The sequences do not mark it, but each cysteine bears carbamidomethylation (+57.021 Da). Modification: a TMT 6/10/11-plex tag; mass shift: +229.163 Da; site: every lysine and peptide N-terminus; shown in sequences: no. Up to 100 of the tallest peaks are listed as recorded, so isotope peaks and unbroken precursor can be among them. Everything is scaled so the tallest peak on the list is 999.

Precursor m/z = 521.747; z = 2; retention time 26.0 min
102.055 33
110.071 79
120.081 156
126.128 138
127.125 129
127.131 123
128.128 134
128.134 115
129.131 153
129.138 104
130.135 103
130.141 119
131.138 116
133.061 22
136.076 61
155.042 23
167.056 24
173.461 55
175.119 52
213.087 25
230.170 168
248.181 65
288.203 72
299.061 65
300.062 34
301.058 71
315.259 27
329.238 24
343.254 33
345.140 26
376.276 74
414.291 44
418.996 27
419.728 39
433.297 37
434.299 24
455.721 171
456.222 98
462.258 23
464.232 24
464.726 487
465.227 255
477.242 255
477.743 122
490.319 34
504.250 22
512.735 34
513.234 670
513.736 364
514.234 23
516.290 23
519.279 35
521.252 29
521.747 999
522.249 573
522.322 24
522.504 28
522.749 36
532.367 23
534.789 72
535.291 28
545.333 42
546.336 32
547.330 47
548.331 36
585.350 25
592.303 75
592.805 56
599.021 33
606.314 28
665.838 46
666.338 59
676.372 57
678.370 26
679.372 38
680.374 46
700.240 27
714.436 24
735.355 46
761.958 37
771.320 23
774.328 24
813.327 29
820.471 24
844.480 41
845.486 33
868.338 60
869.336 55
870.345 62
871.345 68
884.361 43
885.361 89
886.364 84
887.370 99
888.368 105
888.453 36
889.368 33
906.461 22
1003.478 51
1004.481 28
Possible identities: not identified
Neutral mass: 1041.479 Da

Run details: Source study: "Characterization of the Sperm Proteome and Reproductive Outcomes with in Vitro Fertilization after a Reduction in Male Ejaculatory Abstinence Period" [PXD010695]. Sample from Homo sapiens. Sample details: material: sperm from semen; clinical group: normal. The sample was digested using trypsin. Instrument: Orbitrap Fusion (fragmentation by HCD).